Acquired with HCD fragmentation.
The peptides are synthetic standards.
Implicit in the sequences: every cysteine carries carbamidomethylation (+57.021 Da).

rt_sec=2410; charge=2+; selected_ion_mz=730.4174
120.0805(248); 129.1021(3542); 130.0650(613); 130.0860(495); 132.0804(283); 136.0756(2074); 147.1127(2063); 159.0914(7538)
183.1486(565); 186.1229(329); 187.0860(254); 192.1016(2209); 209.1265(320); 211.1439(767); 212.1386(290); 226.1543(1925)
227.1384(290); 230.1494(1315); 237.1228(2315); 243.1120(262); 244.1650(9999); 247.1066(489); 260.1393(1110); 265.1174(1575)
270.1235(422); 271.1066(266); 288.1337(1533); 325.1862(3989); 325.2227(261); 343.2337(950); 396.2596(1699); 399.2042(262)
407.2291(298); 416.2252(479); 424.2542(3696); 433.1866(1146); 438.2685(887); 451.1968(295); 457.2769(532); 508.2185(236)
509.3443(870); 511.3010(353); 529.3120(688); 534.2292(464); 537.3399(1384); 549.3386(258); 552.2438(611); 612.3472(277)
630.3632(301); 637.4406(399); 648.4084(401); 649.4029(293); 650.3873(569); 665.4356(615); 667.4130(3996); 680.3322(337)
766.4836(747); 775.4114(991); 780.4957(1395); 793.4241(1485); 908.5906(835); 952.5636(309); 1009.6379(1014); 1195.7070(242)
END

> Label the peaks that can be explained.
147.1127 [y1]; 244.1650 [y2]; 343.2337 [y3]; 457.2769 [y4]; 667.4130 [y6]; 780.4957 [y7]; 908.5906 [y8]; 1009.6379 [y9]; 1195.7070 [y10]; 265.1174 [b2]; 451.1968 [b3]; 552.2438 [b4]; 680.3322 [b5]; 793.4241 [b6]; 129.1021 [y1-18]; 130.0860 [y1-17]; 226.1543 [y2-18]; 227.1384 [y2-17]; 325.2227 [y3-18]; 650.3873 [y6-17]; 247.1066 [b2-18]; 433.1866 [b3-18]; 534.2292 [b4-18]; 775.4114 [b6-18]; 237.1228 [a2]; 183.1486 [internal LP-28]; 211.1439 [internal LP]; 212.1386 [internal TK-18]; 230.1494 [internal TK]; 260.1393 [internal TW-28]; 270.1235 [internal TW-18]; 288.1337 [internal TW]; 325.1862 [internal PLN]; 416.2252 [internal WTK]; 424.2542 [internal PLNV]; 438.2685 [internal LPLN]; 529.3120 [internal WTKL]; 136.0756 [immonium Y]; 159.0914 [immonium W]

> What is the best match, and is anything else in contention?
1) YTWTKLPLNVPK (0.99)

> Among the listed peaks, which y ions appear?
y1, y2, y3, y4, y6, y7, y8, y9 and y10.

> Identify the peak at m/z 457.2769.
The ion y4 accounts for m/z 457.2769: the last 4 residues (NVPK), charge 1+.

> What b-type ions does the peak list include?
b2, b3, b4, b5 and b6.